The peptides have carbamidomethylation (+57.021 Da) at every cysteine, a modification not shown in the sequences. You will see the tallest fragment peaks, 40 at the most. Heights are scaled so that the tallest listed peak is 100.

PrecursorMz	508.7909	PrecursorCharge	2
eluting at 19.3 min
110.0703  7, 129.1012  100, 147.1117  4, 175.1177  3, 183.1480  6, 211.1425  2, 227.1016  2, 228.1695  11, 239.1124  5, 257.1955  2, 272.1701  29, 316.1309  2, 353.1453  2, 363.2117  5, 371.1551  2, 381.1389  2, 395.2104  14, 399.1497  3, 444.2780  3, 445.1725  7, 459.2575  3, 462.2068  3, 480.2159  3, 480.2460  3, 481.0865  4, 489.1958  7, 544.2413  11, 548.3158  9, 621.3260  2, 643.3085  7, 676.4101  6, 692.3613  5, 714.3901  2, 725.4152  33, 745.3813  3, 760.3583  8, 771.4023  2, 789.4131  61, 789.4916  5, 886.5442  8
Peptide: VKPAM(ox)EVVK, probability 99%
Elemental formula: C45H81N11O13S
Monoisotopic mass: 1015.5736 Da
Explained intensity: 68%
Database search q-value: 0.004
Protein match: Hypothetical lipoprotein (Fjoh_2892, A5FFU8)
Residues whose order the peaks leave open: M5-V7
Ions assigned: y1-H2O at 129.1012, y7 at 789.4131, y7-CH4SO at 725.4152, y7²⁺ at 395.2104, int(PAM(ox)EV) at 544.2413, b2 at 228.1695, int(PAM(ox)EVV) at 643.3085, int(PAM(ox)E) at 445.1725, y7-CH4SO²⁺ at 363.2117, y6 at 692.3613, y1 at 147.1117, y8²⁺ at 459.2575, y5 at 621.3260, int(PAM(ox)) at 316.1309, b7 at 771.4023, b2-NH3 at 211.1425

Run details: organism=Flavobacterium johnsoniae UW101. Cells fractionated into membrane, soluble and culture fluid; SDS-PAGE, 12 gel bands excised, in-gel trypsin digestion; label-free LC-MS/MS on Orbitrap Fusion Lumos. Recorded for this sample: strain: UW101; material: soluble fraction; extract: SDS-PAGE gel bands, trypsin digest. Digestion protease: trypsin. Tandem mass spectra were obtained on Orbitrap Fusion Lumos.